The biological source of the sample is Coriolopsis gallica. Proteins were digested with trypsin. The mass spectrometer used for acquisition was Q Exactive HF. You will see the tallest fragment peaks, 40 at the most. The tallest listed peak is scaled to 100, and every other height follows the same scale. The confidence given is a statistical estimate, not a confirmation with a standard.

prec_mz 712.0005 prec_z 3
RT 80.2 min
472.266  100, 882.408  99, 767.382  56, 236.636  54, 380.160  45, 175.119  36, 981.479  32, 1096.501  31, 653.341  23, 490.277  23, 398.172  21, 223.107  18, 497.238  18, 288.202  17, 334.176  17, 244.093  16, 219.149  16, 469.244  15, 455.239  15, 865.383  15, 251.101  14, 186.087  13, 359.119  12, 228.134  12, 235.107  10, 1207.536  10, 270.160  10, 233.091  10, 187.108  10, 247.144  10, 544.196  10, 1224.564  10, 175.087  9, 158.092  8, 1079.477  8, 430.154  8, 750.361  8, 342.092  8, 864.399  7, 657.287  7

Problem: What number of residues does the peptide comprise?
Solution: The peptide is 17 residues long.

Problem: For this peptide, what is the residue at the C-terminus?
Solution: Arginine [R].

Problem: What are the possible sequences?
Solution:
1. YSFVLNADQDVDNYW(+15.99)IR | 90%

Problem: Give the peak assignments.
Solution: 158.092 = y1-NH3 | 175.119 = y1 | 186.087 = int. NA | 219.149 = int. FV-CO | 223.107 = a2 | 228.134 = int. LN | 233.091 = b2-H2O | 235.107 = int. SF | 244.093 = int. DQ | 247.144 = int. FV | 251.101 = b2 | 288.202 = y2 | 334.176 = int. SFV | 359.119 = int. DQD | 380.160 = b3-H2O | 398.172 = b3 | 430.154 = int. ADQD | 469.244 = a4 | 472.266 = y3-H2O | 490.277 = y3 | 497.238 = b4 | 653.341 = y4 | 750.361 = y5-NH3 | 767.382 = y5 | 864.399 = y6-H2O | 865.383 = y6-NH3 | 882.408 = y6 | 981.479 = y7 | 1079.477 = y8-NH3 | 1096.501 = y8 | 1207.536 = y9-NH3 | 1224.564 = y9

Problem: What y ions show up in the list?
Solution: y1, y2, y3, y4, y5, y6, y7, y8 and y9.

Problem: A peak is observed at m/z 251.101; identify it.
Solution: Peak m/z 251.101 -> b2: the first 2 residues (YS), charge 1+.

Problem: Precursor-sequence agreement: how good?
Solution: m/z (calc) = 712.0007; error = -0.3 ppm.

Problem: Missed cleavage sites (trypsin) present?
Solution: No, none.